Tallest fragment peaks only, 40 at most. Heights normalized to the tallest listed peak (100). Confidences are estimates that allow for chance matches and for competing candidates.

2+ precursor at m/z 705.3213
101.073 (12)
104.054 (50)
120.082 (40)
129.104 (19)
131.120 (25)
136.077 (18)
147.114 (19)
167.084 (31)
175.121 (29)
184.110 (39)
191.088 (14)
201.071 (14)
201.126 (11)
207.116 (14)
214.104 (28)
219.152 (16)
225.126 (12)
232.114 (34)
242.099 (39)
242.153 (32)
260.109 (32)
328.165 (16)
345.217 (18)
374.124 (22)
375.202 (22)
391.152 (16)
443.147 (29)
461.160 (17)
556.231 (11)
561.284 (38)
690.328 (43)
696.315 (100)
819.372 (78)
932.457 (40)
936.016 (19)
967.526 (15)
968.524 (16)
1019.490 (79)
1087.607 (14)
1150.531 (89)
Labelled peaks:
175.121 y1 +R
375.202 y3 +AE
561.284 y4 +W
690.328 y5 +E
819.372 y6 +E
932.457 y7 +L
1019.490 y8 +S
1150.531 y9 +M
260.109 b2 +QM
391.152 b3 +M
242.099 b2-H2O
374.124 b3-NH3
461.160 b4-NH3
101.073 a1
232.114 a2
696.315 parent-H2O 2+
201.126 internal SL
104.054 imm(M)
Candidate: QMMSLEEWAER
Certainty: 99%
Other candidates: none close
PTMs: none
Calculated monoisotopic mass: 1408.6115 Da
Share of listed intensity explained: 62%
Cleavages seen: 8 of 10
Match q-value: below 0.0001

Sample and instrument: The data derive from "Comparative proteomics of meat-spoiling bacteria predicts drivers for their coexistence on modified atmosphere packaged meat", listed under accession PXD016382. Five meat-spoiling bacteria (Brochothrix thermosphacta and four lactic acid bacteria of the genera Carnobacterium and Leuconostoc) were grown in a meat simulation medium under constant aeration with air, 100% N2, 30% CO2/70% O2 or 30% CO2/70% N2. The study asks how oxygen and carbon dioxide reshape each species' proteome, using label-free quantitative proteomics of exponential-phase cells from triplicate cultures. Experimental condition: material: bacterial cells; medium: meat simulation medium; time: exponential growth phase. Proteolysis was carried out with trypsin. Tandem mass spectra were obtained on Q Exactive HF-X by means of HCD fragmentation.